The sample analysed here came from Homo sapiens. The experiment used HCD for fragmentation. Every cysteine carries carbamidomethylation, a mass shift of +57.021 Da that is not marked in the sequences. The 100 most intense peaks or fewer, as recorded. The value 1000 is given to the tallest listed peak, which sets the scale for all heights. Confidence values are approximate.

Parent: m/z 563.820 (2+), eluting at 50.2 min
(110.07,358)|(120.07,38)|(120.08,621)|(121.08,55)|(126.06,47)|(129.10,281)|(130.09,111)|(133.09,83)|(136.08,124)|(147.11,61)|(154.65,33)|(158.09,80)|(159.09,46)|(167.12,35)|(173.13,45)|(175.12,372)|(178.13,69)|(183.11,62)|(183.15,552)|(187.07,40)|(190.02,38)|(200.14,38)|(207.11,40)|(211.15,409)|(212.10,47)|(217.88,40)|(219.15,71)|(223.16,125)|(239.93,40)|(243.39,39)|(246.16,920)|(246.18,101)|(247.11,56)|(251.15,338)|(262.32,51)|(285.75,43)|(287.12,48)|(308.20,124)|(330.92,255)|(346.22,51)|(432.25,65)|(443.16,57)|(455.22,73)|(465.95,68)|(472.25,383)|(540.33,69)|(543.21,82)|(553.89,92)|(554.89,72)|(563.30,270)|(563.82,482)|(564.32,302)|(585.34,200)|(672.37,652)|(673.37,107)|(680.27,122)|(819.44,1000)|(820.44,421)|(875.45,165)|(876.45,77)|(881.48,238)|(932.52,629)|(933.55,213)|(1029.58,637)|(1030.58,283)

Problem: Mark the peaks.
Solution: y(1) 175.12, y(2) 246.16, y(4) 472.25, y(5) 585.34, y(6) 672.37, y(7) 819.44, y(8) 932.52, y(9) 1029.58, b(3) 308.20, b(8) 881.48, y(1)-NH3 158.09, a(2) 167.12, precursor^2 563.82, int(PL-CO) 183.15, int(PL) 211.15, immonium F 120.08, immonium F M+1 121.08, precursor^2 M+1 564.32, y(7) M+1 820.44, y(9) M+1 1030.58

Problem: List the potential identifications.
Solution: PPLFSLPEAR, very strong